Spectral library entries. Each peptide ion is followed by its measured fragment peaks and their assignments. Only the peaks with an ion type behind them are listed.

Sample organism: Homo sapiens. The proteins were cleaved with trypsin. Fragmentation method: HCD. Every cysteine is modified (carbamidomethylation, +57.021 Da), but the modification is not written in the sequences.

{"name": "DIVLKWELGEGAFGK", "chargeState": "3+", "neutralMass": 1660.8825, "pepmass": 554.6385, "m_z": [102.056,120.081,129.103,130.086,143.118,147.113,159.077,159.092,171.113,185.165,186.124,187.072,187.108,201.124,204.135,213.160,229.119,242.186,244.093,315.130,316.130,328.188,351.203,422.239,428.266,444.224,479.262,527.335,557.310,602.808,608.308,611.318,647.316,665.326,667.862,668.363,717.395,720.884,721.385,778.411,884.489,889.445,907.454,1093.533,1221.629], "RelativeIntensity": [3,44,40,2,2,4,1,3,2,7,2,2,2,100,8,4,28,7,2,1,2,7,9,3,1,2,14,4,2,2,6,14,1,26,5,6,12,1,2,14,4,2,12,19,3], "ion": ["immonium E","immonium F","y1-H2O+","y1-NH3+","internal LG-CO","y1+","internal GE-CO","immonium W","internal LG","internal IV-CO","y2-H2O+","internal GE","y2-NH3+","a2+","y2+","internal IV","b2+","internal LK","internal GEG","internal GEGA","internal WE","b3+","y3+","y4+","internal LKW","internal KWE","y5+","internal VLKW","internal LKWE","y11-NH3++","y6+","y11++","y7-H2O+","y7+","y12++","y12++ iso1","y13++","b13-H2O++","b13-H2O++ iso1","y8+","b7+","y9-H2O+","y9+","y10+","y11+"]}
Confidence: almost certain

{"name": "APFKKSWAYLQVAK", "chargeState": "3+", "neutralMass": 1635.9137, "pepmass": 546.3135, "m_z": [120.082,129.103,130.087,136.076,141.103,147.114,159.092,169.098,200.140,201.124,207.114,217.135,218.152,228.135,235.109,242.151,245.129,246.125,257.198,258.125,274.120,276.172,298.157,299.173,316.166,317.220,341.220,345.157,348.192,361.221,373.226,404.269,405.215,412.260,421.189,423.239,427.269,428.253,444.264,445.278,473.251,476.254,504.284,522.635,522.968,530.308,558.364,572.361,597.336,661.391,721.428,734.923,774.435,792.466,845.470,978.545,1047.568,1065.576,1193.676], "RelativeIntensity": [20,100,32,29,46,38,12,25,15,4,15,45,35,7,11,29,19,9,9,4,10,26,8,8,7,33,15,8,7,4,12,4,23,5,4,11,14,25,8,28,4,5,7,6,9,10,60,6,6,10,69,8,4,43,8,15,7,29,13], "ion": ["immonium F","y1-H2O+","y1-NH3+","immonium Y","a2+","y1+","immonium W","b2+","y2-H2O+","y2-NH3+","internal AY-CO","internal PF-CO","y2+","internal QV","internal AY","internal LQ","internal PF","internal SW-CO","internal KK","internal WA","internal SW","internal FK","b3-H2O+","internal QVA","b3+","y3+","internal LQV","internal SWA","internal AYL","y6++","internal PFK","internal FKK","internal YLQ","internal LQVA","internal WAY","b7++","y4-H2O+","y4-NH3+","b4+","y4+","internal KSWA","internal AYLQ","internal YLQV","y13+++","y13+++ iso1","internal KKSW","y5+","b5+","y10++","y11++","y6+","y12++","y13-H2O++","y7+","b7+","y8+","y9-H2O+","y9+","y10+"]}
Confidence: almost certain

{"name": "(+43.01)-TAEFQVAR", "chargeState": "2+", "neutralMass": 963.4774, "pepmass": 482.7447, "m_z": [143.118,145.060,158.092,171.112,173.092,175.118,198.087,200.139,201.086,216.098,228.135,229.130,246.155,276.133,310.678,317.146,328.197,345.139,345.223,348.154,375.201,387.165,405.174,456.256,473.282,476.214,603.326,620.350,731.382,749.392,802.424,803.408,820.429], "RelativeIntensity": [5,8,4,1,23,21,29,3,10,4,2,4,19,9,3,2,3,10,25,2,2,7,2,9,39,2,4,100,12,78,3,3,63], "ion": ["internal VA-CO","b1+","y1-NH3+","internal VA","internal AE-CO","y1+","b2-H2O+","internal QV-CO","internal AE","b2+","internal QV","y2-NH3+","y2+","internal FQ","y5++","a3+","y3-NH3+","b3+","y3+","internal AEF","y6++","internal EFQ-H2O","internal EFQ","y4-NH3+","y4+","internal AEFQ","y5-NH3+","y5+","y6-H2O+","y6+","y7-H2O+","y7-NH3+","y7+"]}
Confidence: almost certain

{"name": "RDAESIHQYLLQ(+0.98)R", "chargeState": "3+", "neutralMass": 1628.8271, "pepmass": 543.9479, "m_z": [136.076,158.092,173.128,175.119,199.180,201.123,215.138,223.155,227.175,243.134,251.150,266.124,277.155,304.161,400.217,405.198,417.245,469.227,472.214,479.759,530.329,538.274,541.233,542.247,550.756,559.245,607.302,644.334,654.322,672.330,693.392,781.399,804.426,809.390,821.451,958.512], "RelativeIntensity": [47,13,27,71,22,14,8,10,13,7,16,12,6,13,7,28,21,43,16,24,29,26,11,7,15,52,7,75,10,100,89,10,23,29,81,20], "ion": ["immonium Y","y1-NH3+","internal SI-CO","y1+","internal LL-CO","internal SI","internal LQ(+0.98)-CO","internal IH-CO","internal LL","internal LQ(+0.98)","internal IH","internal HQ","internal YL","y2+","y3-NH3+","b7++","y3+","b8++","b4+","y7++","y4+","p-NH3+++","b5-H2O+","b9-NH3++","b9++","b5+","b10++","y10++","b6-H2O+","b6+","y5+","a7+","y6-NH3+","b7+","y6+","y7+"]}
Confidence: almost certain

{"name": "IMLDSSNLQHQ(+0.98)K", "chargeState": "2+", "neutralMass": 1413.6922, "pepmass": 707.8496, "m_z": [129.102,130.086,147.113,217.136,242.149,245.132,258.144,267.107,360.159,395.202,413.215,471.735,524.248,529.250,585.793,586.294,651.319,654.354,768.393,837.434,855.426,874.437,942.465,1039.479,1040.473,1057.488,1152.573,1153.550,1170.571,1301.619], "RelativeIntensity": [31,16,21,100,4,60,4,10,8,5,37,5,11,9,12,14,15,5,12,14,21,4,42,5,13,58,4,12,66,5], "ion": ["y1-H2O+","y1-NH3+","y1+","a2+","internal LQ","b2+","y2-H2O+","internal HQ(+0.98)","internal MLD","y3-H2O+","y3+","y8++","y4-NH3+","y9++","y10++","y10++ iso1","y11++","y5+","y6+","y7-H2O+","y7+","b8+","y8+","y9-H2O+","y9-NH3+","y9+","y10-H2O+","y10-NH3+","y10+","y11+"]}
Confidence: almost certain